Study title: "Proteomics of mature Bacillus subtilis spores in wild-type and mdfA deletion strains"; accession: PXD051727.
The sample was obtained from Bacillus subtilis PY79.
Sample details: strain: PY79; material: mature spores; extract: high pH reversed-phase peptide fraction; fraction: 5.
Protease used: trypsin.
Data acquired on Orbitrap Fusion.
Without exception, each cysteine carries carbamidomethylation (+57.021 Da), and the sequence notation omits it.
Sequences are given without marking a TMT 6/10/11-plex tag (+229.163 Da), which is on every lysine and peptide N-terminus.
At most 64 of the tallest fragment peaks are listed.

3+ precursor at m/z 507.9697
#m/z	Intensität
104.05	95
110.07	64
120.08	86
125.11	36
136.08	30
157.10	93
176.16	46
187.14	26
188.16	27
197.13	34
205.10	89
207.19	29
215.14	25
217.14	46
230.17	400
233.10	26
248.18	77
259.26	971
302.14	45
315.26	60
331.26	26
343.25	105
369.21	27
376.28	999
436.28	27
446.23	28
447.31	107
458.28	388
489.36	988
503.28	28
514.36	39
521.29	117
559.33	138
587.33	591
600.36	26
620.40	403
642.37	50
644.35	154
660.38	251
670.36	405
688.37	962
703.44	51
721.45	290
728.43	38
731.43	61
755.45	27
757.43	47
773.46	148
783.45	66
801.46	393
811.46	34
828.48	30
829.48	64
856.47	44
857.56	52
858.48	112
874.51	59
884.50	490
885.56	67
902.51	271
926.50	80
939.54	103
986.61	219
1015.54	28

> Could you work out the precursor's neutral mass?
1520.887 Da. Working: subtract the proton mass 1.00728 from the m/z, then multiply by 3.

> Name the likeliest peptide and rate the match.
1. LDETLTMLK: 0.99

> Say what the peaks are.
104.05 = imm. M, 187.14 = int. TL-CO, 197.13 = int. TL-H2O, 205.10 = int. TM-CO, 215.14 = int. TL, 230.17 = intact tag, 233.10 = int. TM, 315.26 = a1, 343.25 = b1, 376.28 = y1, 458.28 = b2, 489.36 = y2, 559.33 = a3, 587.33 = b3, 620.40 = y3, 660.38 = a4, 670.36 = b4-H2O, 688.37 = b4, 703.44 = y4-H2O, 721.45 = y4, 773.46 = a5, 783.45 = b5-H2O, 801.46 = b5, 874.51 = a6, 884.50 = b6-H2O, 902.51 = b6, 1015.54 = b7-H2O

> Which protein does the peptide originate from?
Putative aminopeptidase YsdC (ysdC, P94521), residues 4 to 12.

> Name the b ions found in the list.
b1, b2, b3, b4, b5 and b6.

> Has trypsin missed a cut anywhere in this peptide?
None.

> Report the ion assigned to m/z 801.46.
m/z 801.46 corresponds to b5, i.e. the first 5 residues (LDETL), charge 1+.